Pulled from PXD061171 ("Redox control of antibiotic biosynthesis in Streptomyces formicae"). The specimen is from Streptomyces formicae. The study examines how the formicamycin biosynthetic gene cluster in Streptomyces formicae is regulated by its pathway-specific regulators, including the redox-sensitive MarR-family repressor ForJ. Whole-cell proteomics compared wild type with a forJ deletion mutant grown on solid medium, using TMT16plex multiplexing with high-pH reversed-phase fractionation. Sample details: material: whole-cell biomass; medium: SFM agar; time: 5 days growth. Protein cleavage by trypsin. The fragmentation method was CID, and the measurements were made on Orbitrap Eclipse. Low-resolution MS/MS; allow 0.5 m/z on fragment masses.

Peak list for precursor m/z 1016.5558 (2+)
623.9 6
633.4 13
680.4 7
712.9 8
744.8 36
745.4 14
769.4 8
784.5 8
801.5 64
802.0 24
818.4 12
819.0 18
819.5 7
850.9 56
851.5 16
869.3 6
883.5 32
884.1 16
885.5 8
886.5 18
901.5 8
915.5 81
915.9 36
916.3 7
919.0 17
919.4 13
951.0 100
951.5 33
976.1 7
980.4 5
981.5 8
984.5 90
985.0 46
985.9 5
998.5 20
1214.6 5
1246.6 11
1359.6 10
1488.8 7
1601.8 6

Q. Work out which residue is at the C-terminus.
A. Leucine or isoleucine, symbol L/I.

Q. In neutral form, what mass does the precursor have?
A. Multiplying (m/z − 1.00728) by 2 gives a neutral mass of 2031.097 Da.

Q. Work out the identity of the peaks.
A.
1214.6,y11
633.4,b3 +(tmtpro)-RGD
818.4,b5 +NA
915.5,b6 +P
1246.6,b9 +M(ox)AI
623.9,b9^2+
1359.6,b10 +I
680.4,b10^2+
1488.8,b11 +E
744.8,b11^2+
1601.8,b12 +L
850.9,b13^2+ +V
915.9,b14^2+ +E
951.0,b15^2+ +A
801.5,b5-17 or b12^2+

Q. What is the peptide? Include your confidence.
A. (tmtpro)-RGDNAPM(ox)AIIELVEAL (probable, 90%); else (tmtpro)-RGDNAP(ox)MAIIELVEAL (unlikely, 5%)
The site of the modification is ambiguous.